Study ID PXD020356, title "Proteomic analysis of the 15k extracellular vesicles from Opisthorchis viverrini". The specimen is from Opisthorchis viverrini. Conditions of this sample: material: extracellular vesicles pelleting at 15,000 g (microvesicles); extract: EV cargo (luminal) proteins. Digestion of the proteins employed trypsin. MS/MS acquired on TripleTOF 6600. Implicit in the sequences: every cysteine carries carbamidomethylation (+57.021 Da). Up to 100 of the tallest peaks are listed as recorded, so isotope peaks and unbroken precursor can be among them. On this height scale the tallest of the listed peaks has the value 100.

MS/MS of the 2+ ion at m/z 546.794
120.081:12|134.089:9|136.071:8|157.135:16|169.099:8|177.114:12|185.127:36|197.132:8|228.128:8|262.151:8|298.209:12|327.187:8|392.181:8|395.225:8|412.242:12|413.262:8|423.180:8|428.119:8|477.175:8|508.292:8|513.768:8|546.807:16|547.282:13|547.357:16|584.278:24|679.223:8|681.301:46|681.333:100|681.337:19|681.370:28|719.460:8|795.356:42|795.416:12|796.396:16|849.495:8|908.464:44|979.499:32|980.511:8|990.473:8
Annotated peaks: y4 = 584.28, y5 = 681.34, y7 = 908.46, y8 = 979.50, b2 = 185.13, b3 = 298.21, b4-NH3 = 395.23, a2 = 157.14, Imm-F = 120.08, y8 iso1 = 980.51
Candidates, best first:
  LALNPFFDR (very strong)
Mods: none; Intensity explained: 32%; Bonds covered: 5 of 8; Protein match: Sedlin, region (T265_14354, A0A074ZN24); Residues: 110-118; Taxon: Opisthorchis viverrini; Order taken from the database: F6-R9